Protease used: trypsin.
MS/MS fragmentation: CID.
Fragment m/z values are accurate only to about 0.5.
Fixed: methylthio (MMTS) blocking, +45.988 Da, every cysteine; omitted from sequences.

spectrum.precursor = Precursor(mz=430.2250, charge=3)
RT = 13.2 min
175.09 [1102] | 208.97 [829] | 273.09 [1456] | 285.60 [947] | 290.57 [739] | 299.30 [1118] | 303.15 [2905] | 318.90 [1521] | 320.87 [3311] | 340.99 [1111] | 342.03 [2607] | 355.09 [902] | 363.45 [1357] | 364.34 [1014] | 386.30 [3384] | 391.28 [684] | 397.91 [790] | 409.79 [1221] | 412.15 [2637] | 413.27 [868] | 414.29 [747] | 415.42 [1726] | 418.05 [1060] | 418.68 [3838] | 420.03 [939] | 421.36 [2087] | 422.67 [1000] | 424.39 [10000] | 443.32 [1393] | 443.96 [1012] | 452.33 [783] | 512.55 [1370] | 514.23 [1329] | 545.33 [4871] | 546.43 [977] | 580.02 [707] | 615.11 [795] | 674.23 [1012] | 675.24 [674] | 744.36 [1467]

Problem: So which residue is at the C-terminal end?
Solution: The residue is arginine (R).

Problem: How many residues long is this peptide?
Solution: 11 amino acid residues.

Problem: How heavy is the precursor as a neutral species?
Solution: A neutral mass of 1287.653 Da follows from (m/z − 1.00728) × 3.

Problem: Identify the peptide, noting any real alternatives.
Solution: GRGDQTEIEKR
Est. probability: 0.99

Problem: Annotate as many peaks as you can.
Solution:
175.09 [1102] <y1> | 208.97 [829] <?> | 273.09 [1456] <?> | 285.60 [947] <?> | 290.57 [739] <?> | 299.30 [1118] <b6-H2O++> | 303.15 [2905] <y2> | 318.90 [1521] <?> | 320.87 [3311] <?> | 340.99 [1111] <?> | 342.03 [2607] <?> | 355.09 [902] <?> | 363.45 [1357] <?> | 364.34 [1014] <?> | 386.30 [3384] <b4> | 391.28 [684] <?> | 397.91 [790] <?> | 409.79 [1221] <?> | 412.15 [2637] <?> | 413.27 [868] <?> | 414.29 [747] <?> | 415.42 [1726] <?> | 418.05 [1060] <?> | 418.68 [3838] <?> | 420.03 [939] <?> | 421.36 [2087] <?> | 422.67 [1000] <?> | 424.39 [10000] <parent-H2O+++> | 443.32 [1393] <?> | 443.96 [1012] <?> | 452.33 [783] <y7++> | 512.55 [1370] <?> | 514.23 [1329] <b5> | 545.33 [4871] <y4> | 546.43 [977] <y4 13C> | 580.02 [707] <?> | 615.11 [795] <?> | 674.23 [1012] <y5> | 675.24 [674] <?> | 744.36 [1467] <b7>

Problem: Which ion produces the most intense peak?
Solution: m/z 424.39 = parent-H2O+++; the whole peptide after loss of water.

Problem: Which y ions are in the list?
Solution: y1, y2, y4, y5 and y7.

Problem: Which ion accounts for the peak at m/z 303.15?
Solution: The ion at m/z 303.15 is y2, corresponding to the last 2 residues (KR), charge 1+.

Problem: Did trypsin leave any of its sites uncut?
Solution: The enzyme failed to cut after R2 and K10, giving a count of 2.